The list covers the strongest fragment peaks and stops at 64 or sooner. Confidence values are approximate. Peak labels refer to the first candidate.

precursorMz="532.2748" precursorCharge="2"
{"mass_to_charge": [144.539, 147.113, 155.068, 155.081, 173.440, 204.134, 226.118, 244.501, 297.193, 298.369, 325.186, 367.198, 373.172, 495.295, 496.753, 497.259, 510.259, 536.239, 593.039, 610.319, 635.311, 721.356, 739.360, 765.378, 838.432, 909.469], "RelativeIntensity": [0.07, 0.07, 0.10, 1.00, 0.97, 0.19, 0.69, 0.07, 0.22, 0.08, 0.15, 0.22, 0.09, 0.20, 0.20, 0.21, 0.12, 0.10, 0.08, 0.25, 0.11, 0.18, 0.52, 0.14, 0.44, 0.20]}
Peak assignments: 147.113 [y1], 155.081 [b2], 204.134 [y2], 226.118 [b3], 297.193 [a4], 325.186 [b4], 367.198 [y3], 373.172 [int EDK], 495.295 [y4], 610.319 [y5], 721.356 [y6-H2O], 739.360 [y6], 838.432 [y7], 909.469 [y8]
Proposed sequence: [+26.0157]-AGAVEDKYGK
P(correct): 0.85
Modifications: an acetaldehyde adduct on the N-terminus | Precursor mass error: +0.4 ppm | Share of listed intensity explained: 66% | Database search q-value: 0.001 | Precursor neutral mass: 1062.535 Da | Residues whose order the peaks leave open: A1-G2

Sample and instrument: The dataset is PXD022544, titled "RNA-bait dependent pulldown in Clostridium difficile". The sample originates from Clostridioides difficile 630. Sample details: strain: 630; material: cell lysate; extract: RNA-bait pull-down eluate (streptavidin beads). enzyme=trypsin. Precursors were fragmented using HCD; instrument: Orbitrap Fusion.